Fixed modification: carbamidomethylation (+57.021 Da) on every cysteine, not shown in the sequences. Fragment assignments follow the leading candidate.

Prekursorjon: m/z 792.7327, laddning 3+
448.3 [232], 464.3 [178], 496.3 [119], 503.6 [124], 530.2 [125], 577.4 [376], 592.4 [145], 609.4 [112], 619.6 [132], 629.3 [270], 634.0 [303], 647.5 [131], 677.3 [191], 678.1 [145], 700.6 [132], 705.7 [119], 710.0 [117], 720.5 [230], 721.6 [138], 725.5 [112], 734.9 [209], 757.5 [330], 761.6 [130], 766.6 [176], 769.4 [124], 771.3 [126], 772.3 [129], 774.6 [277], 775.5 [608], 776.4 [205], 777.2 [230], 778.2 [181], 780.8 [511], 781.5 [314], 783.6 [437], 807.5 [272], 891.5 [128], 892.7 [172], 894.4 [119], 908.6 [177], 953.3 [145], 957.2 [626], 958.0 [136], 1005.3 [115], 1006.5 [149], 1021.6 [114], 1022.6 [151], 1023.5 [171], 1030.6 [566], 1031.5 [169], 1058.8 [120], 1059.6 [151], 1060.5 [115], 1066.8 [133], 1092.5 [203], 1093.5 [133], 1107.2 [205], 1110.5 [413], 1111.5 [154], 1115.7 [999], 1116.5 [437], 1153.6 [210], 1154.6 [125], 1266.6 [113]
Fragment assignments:
y4: 464.3
y5: 592.4
y6: 720.5
y7: 807.5
y8: 908.6
y9: 1023.5
y10: 1110.5
b10: 1006.5
b11: 1153.6
b11(2+): 577.4
b12: 1266.6
b12(2+): 634.0
b19(2+): 1030.6
b21(2+): 1115.7
b19-H2O(2+): 1021.6
b9 or y8-NH3: 891.5
y17(2+) or b18(2+): 957.2
y6 iso1: 721.6
y10 iso1: 1111.5
b11 iso1: 1154.6
Match: VVAGHNEALDFISDTSQQFGLK
Match confidence: confident, 99%
Alternatives: none found
Mods: none; Molecular formula: C105H162N28O35; Precursor error: +0.2 ppm; Intensity explained: 40%; Bond coverage: 11 of 21; Measured neutral mass: 2375.176 Da

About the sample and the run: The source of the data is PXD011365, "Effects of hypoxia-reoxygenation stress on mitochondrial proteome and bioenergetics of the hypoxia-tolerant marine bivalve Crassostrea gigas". The analysed material came from Magallana gigas. Recorded for this sample: material: gill mitochondria; extract: phosphoprotein-enriched mitochondrial proteins. Enzyme: trypsin. Fragmentation by CID. Fragment m/z values are accurate only to about 0.5.